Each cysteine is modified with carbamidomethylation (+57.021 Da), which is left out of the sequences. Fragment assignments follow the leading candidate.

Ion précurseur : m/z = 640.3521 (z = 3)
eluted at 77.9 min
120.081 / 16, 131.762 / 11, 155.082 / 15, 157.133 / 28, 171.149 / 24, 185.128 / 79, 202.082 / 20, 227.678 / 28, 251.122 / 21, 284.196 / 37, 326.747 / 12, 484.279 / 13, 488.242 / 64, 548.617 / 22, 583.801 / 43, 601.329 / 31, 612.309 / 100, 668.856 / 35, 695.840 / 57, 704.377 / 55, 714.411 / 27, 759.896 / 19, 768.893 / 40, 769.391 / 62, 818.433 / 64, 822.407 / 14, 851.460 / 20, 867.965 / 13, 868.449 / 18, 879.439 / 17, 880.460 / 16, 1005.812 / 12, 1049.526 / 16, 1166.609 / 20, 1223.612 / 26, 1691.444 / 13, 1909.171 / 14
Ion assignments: y11^2 612.31, b2 185.13, y4 488.24, y15^2 818.43, y14^2 13C 769.39, y13^2 704.38, y10^2 583.80, y14^2 768.89, b3 284.20, y12^2 668.86, y5 601.33, a2 157.13, y6 714.41, y11 1223.61, y10 1166.61, y7 851.46, y14-H2O^2 759.90, GP internal 155.08, y16^2 867.97
Interpretation: LAVVEALGPMSHLLPSER (confidence 0.99)
Elemental formula: C85H143N23O25S | Mass error: -0.1 ppm | Matched intensity: 69% | Bonds covered: 11 of 17 | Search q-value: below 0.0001 | Protein: Maestro heat-like repeat-containing protein family member 1 (MROH1, Q8NDA8) | Organism: Homo sapiens | Observed mass: 1918.034 Da | Order not shown by the fragments: L1-A2, P9-S11, P15-R18

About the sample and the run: Sample origin: Homo sapiens. Recorded for this sample: material: colon biopsy tissue; clinical group: severe ulcerative colitis; treatment: none (no infliximab history). Proteolytic enzyme: trypsin. Recorded with HCD fragmentation (instrument: Orbitrap Exploris 480).